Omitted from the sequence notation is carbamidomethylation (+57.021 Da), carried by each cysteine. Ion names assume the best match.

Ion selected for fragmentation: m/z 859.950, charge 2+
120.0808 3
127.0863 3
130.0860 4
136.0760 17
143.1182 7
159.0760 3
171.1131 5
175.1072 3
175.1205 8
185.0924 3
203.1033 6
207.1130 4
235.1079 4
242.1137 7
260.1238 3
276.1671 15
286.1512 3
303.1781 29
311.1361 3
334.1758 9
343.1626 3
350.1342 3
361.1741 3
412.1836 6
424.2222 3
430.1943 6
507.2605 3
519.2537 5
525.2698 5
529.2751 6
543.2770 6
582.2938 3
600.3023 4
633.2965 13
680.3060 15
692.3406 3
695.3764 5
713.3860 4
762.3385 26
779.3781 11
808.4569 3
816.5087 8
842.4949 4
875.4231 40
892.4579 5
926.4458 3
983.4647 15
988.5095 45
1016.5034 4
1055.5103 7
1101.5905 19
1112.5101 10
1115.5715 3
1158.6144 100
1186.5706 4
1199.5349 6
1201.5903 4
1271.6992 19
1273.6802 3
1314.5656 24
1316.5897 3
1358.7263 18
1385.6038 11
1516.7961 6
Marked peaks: 175.1205 (y1) | 303.1781 (y2) | 519.2537 (y4) | 633.2965 (y5) | 762.3385 (y6) | 875.4231 (y7) | 988.5095 (y8) | 1101.5905 (y9) | 1158.6144 (y10) | 1271.6992 (y11) | 1358.7263 (y12) | 1516.7961 (y14) | 203.1033 (b2) | 260.1238 (b3) | 361.1741 (b4) | 286.1512 (y2-NH3) | 185.0924 (b2-H2O) | 242.1137 (b3-H2O) | 343.1626 (b4-H2O) | 430.1943 (b5-H2O) | 543.2770 (b6-H2O) | 600.3023 (b7-H2O) | 713.3860 (b8-H2O) | 175.1072 (a2) | 143.1182 (internal IG-CO) | 159.0760 (internal TG) | 171.1131 (internal IG)
First choice: TTGTSIGLLIENTDQR, 99%
PTMs: none | Formula: C71H123N21O28 | Bonds covered: 13 of 15 | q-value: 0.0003 | Neutral mass: 1717.885 Da

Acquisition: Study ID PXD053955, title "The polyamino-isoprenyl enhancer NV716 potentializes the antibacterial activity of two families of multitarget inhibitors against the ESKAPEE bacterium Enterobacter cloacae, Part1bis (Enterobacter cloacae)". This one is from Enterobacter cloacae. Conditions of this sample: strain: ATCC 23355; material: cell lysate; extract: streptavidin enrichment of click-labelled proteins. Proteins were subjected to digestion with trypsin. The measurements were made on Q Exactive Plus. Fragment peaks have been charge-reduced to 1+ wherever their charge could be determined.